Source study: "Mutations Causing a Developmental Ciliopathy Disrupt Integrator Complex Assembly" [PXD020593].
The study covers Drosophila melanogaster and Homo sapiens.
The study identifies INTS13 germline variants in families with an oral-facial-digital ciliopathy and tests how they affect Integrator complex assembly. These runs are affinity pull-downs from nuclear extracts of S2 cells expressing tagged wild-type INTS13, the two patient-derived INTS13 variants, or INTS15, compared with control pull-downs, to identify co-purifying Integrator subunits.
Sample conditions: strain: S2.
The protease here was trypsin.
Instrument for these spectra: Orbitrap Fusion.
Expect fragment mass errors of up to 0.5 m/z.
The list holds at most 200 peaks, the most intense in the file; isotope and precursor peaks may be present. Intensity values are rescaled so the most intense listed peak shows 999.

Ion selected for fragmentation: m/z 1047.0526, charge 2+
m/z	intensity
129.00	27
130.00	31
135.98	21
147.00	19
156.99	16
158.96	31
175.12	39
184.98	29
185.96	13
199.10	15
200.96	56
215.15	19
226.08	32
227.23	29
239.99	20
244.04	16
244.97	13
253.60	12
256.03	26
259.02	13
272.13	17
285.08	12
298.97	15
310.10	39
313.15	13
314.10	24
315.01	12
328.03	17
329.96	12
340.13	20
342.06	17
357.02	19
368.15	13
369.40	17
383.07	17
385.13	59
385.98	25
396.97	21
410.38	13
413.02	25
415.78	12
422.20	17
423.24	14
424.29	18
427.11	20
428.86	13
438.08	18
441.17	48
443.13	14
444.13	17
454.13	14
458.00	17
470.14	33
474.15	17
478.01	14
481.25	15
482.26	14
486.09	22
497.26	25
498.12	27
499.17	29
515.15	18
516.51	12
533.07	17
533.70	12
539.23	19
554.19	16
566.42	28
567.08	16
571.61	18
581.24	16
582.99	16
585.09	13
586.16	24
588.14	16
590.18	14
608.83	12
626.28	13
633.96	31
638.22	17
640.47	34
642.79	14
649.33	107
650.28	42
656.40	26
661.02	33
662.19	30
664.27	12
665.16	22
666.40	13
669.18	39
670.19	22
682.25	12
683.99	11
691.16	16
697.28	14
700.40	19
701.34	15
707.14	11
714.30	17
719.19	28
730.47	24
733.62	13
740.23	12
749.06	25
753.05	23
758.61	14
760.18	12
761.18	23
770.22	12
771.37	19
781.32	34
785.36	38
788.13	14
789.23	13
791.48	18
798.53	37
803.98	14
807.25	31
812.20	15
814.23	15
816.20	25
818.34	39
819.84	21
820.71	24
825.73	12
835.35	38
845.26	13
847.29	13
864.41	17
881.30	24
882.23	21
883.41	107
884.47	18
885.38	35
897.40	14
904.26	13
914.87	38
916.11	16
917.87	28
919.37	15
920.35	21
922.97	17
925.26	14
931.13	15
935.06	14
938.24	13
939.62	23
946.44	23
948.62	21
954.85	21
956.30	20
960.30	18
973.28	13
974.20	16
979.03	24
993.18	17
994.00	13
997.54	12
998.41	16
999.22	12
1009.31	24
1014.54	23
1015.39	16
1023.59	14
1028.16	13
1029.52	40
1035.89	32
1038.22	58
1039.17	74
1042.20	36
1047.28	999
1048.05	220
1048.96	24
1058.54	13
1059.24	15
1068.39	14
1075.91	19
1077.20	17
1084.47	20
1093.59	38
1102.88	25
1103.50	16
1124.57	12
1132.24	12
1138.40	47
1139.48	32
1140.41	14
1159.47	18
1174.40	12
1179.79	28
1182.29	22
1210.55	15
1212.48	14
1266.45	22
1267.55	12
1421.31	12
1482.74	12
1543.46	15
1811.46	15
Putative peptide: AIAELISEKEQQAQLHER
Conf.: high, 99%
Modifications: none; Precursor mass error: -0.3 ppm; Matched intensity: 10%; Cleavages seen: 13 of 17; Neutral mass: 2092.091 Da
Peak labels: 175.12 is y1, 441.17 is y3, 554.19 is y4, 682.25 is y5, 881.30 is y7, 1009.31 is y8, 1138.40 is y9, 1266.45 is y10, 1482.74 is y12, 798.53 is y13²⁺, 184.98 is b2, 256.03 is b3, 385.13 is b4, 498.12 is b5, 1084.47 is b10, 1212.48 is b11, 1038.22 is precursor-H2O²⁺, 1139.48 is y9+i, 1267.55 is y10+i